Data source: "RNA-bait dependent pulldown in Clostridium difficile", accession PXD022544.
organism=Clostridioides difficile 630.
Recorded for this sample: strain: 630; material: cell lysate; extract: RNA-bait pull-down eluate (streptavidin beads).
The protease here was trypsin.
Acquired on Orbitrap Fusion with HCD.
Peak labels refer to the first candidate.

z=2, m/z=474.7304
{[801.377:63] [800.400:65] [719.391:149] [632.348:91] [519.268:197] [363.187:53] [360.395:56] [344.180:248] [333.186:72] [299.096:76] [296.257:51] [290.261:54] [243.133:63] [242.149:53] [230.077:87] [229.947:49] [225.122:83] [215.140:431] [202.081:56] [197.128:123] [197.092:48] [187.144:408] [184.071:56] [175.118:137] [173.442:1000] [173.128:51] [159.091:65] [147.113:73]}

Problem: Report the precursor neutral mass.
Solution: A neutral mass of 947.446 Da follows from (m/z − 1.00728) × 2.

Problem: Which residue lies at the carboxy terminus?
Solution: Arginine, i.e. R.

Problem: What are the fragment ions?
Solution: y1 (175.118); y3 (333.186); y4 (519.268); y5 (632.348); y6 (719.391); b2 (230.077); b3-H2O (299.096); a2 (202.081); immonium W (159.091)

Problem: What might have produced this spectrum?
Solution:
  NDSIWSAR	99%

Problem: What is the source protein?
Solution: FAD-linked oxidase (CD630_11730, Q18B31), residues 320 to 327.